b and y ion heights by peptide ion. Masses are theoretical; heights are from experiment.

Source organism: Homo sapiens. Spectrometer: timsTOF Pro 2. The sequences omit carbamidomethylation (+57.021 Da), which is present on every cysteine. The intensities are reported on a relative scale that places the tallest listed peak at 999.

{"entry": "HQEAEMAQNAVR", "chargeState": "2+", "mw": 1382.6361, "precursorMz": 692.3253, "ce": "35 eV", "ms2": [[266.125, 353, "b2"], [345.224, 375, "y3"], [395.167, 285, "b3"], [459.267, 479, "y4"], [466.204, 479, "b4"], [587.326, 430, "y5"], [595.247, 782, "b5"], [658.363, 814, "y6"], [726.288, 511, "b6"], [789.404, 380, "y7"], [797.325, 411, "b7"], [918.446, 425, "y8"], [925.383, 330, "b8"], [989.483, 461, "y9"], [1110.463, 280, "b10"], [1118.526, 999, "y10"], [1246.584, 552, "y11"]]}

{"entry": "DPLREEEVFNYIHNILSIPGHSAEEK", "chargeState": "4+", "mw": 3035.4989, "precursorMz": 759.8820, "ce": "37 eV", "ms2": [[379.177, 313, "y7^2"], [427.704, 999, "y8^2"], [484.738, 441, "b8^2"], [558.272, 317, "b9^2"], [563.267, 321, "y5"], [615.293, 730, "b10^2"], [696.825, 393, "b11^2"], [700.326, 144, "y6"], [821.897, 277, "b13^2"], [822.939, 205, "y15^2"], [854.400, 293, "y8"], [878.918, 361, "b14^2"], [935.460, 485, "b15^2"], [967.484, 534, "y9"], [968.468, 180, "b8"], [992.002, 397, "b16^2"], [1035.518, 586, "b17^2"], [1084.560, 329, "y19^2"], [1229.580, 193, "b10"]]}

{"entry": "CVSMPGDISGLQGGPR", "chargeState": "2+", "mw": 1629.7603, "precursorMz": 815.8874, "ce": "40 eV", "ms2": [[347.138, 500, "b3"], [514.273, 518, "y5"], [684.379, 319, "y7"], [771.411, 370, "y8"], [860.364, 828, "b8"], [1056.543, 999, "y11"], [1153.596, 587, "y12"], [1371.669, 351, "y14"]]}

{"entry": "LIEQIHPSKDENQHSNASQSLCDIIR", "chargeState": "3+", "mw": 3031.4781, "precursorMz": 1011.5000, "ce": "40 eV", "ms2": [[484.277, 518, "b4"], [597.361, 565, "b5"], [734.420, 434, "b6"], [831.472, 195, "b7"], [871.916, 318, "y15^2"], [936.437, 999, "y16^2"], [1091.551, 251, "y9"], [1150.040, 346, "y20^2"], [1162.589, 326, "y10"], [1276.631, 314, "y11"], [1316.606, 231, "b23^2"], [1404.712, 211, "b12"]]}

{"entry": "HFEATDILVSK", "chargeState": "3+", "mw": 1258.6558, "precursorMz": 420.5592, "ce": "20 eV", "ms2": [[293.635, 886, "b5^2"], [351.148, 434, "b6^2"], [388.232, 730, "y7^2"], [407.690, 682, "b7^2"], [446.297, 999, "y4"], [557.282, 195, "b10^2"], [559.381, 547, "y5"], [586.262, 543, "b5"], [674.408, 673, "y6"], [701.289, 478, "b6"], [814.373, 556, "b7"]]}

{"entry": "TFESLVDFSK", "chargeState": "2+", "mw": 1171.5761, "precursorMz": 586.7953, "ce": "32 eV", "ms2": [[234.145, 82, "y2"], [249.123, 175, "b2"], [378.166, 110, "b3"], [381.213, 282, "y3"], [465.198, 56, "b4"], [496.240, 440, "y4"], [578.282, 120, "b5"], [595.309, 384, "y5"], [708.393, 227, "y6"], [792.377, 51, "b7"], [795.425, 600, "y7"], [924.467, 999, "y8"], [1071.536, 126, "y9"]]}

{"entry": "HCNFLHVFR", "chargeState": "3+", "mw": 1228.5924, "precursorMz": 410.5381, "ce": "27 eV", "ms2": [[298.097, 747, "b2"], [322.187, 815, "y2"], [412.140, 999, "b3"], [421.256, 694, "y3"], [558.315, 489, "y4"], [559.208, 762, "b4"], [671.399, 741, "y5"], [818.467, 458, "y6"], [932.510, 384, "y7"]]}

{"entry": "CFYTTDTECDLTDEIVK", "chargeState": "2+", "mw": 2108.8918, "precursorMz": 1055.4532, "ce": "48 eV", "ms2": [[308.106, 821, "b2"], [359.265, 186, "y3"], [471.170, 826, "b3"], [488.308, 284, "y4"], [572.217, 719, "b4"], [603.335, 999, "y5"], [673.265, 693, "b5"], [704.383, 386, "y6"], [788.292, 728, "b6"], [817.467, 497, "y7"], [889.340, 315, "b7"], [932.494, 684, "y8"], [1018.382, 355, "b8"], [1092.524, 675, "y9"], [1221.567, 502, "y10"], [1293.440, 200, "b10"], [1322.614, 369, "y11"], [1406.524, 111, "b11"], [1437.641, 284, "y12"], [1538.689, 142, "y13"], [1639.737, 382, "y14"]]}

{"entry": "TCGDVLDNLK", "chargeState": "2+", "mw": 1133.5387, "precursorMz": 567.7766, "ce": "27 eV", "ms2": [[260.197, 579, "y2"], [262.086, 559, "b2"], [319.107, 562, "b3"], [374.240, 402, "y3"], [434.134, 252, "b4"], [489.267, 716, "y4"], [533.202, 413, "b5"], [602.351, 586, "y5"], [701.419, 368, "y6"], [816.446, 269, "y7"], [873.468, 999, "y8"], [875.356, 184, "b8"], [988.440, 344, "b9"], [1033.498, 436, "y9"]]}

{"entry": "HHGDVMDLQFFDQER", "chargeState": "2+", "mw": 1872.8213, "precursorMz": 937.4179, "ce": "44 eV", "ms2": [[275.125, 793, "b2"], [304.162, 908, "y2"], [432.220, 999, "y3"], [447.173, 974, "b4"], [547.247, 743, "y4"], [677.282, 710, "b6"], [792.309, 520, "b7"], [905.393, 553, "b8"], [969.442, 867, "y7"], [1033.452, 503, "b9"], [1082.526, 982, "y8"], [1197.553, 652, "y9"], [1328.594, 900, "y10"], [1599.711, 462, "y13"]]}

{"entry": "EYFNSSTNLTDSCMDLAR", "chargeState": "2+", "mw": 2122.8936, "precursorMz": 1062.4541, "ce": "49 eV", "ms2": [[293.113, 452, "b2"], [359.240, 851, "y3"], [474.267, 783, "y4"], [605.308, 992, "y5"], [641.257, 878, "b5"], [728.289, 695, "b6"], [765.338, 837, "y6"], [829.336, 999, "b7"], [852.370, 661, "y7"], [967.397, 405, "y8"], [1056.463, 594, "b9"], [1068.445, 344, "y9"], [1181.529, 419, "y10"], [1272.538, 371, "b11"], [1295.572, 648, "y11"], [1396.620, 554, "y12"], [1483.652, 155, "y13"], [1570.684, 391, "y14"]]}

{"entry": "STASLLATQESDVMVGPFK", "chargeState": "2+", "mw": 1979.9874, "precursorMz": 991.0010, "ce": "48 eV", "ms2": [[391.234, 999, "y3"], [448.255, 697, "y4"], [460.240, 323, "b5"], [547.324, 348, "y5"], [573.324, 640, "b6"], [644.361, 415, "b7"], [678.364, 661, "y6"], [745.409, 543, "b8"], [777.433, 318, "y7"], [873.468, 51, "b9"], [892.460, 266, "y8"], [979.492, 461, "y9"], [1108.534, 256, "y10"], [1236.593, 451, "y11"], [1337.641, 271, "y12"], [1408.678, 522, "y13"], [1521.762, 200, "y14"]]}

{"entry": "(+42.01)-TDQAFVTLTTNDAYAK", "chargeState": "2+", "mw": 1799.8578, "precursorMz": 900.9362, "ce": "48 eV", "ms2": [[381.213, 313, "y3"], [387.151, 398, "b3"], [452.250, 171, "y4"], [458.188, 999, "b4"], [567.277, 115, "y5"], [605.257, 474, "b5"], [681.320, 268, "y6"], [704.325, 186, "b6"], [782.368, 446, "y7"], [805.373, 99, "b7"], [883.416, 296, "y8"], [996.500, 206, "y9"], [1097.547, 372, "y10"], [1196.616, 464, "y11"], [1234.595, 59, "b11"], [1343.684, 235, "y12"], [1414.721, 122, "y13"]]}